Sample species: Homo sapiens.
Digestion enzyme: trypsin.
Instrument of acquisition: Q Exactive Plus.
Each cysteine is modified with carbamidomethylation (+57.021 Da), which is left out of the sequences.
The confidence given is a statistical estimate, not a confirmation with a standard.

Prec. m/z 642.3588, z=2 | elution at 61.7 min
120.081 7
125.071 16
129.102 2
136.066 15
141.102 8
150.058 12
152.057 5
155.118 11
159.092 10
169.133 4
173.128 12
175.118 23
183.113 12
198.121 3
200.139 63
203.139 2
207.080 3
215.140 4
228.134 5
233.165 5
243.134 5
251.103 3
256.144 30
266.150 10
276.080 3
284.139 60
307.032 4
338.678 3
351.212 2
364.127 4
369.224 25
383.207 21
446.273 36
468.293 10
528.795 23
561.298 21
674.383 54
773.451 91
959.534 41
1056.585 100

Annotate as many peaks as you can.
175.118 is y1 +R; 446.273 is y4 +SAI; 561.298 is y5 +D; 674.383 is y6 +L; 773.451 is y7 +V; 959.534 is y8 +W; 1056.585 is y9 +P; 528.795 is y9^2; 228.134 is b2 +NI; 200.139 is a2; 256.144 is internal-PW-CO; 284.139 is internal-PW; 383.207 is internal-PWV; 159.092 is W immonium

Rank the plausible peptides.
1. NIPWVLDSAIR (99%)

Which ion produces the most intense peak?
Ion: y9. m/z: 1056.585. Corresponds to the last 9 residues (PWVLDSAIR), charge 1+.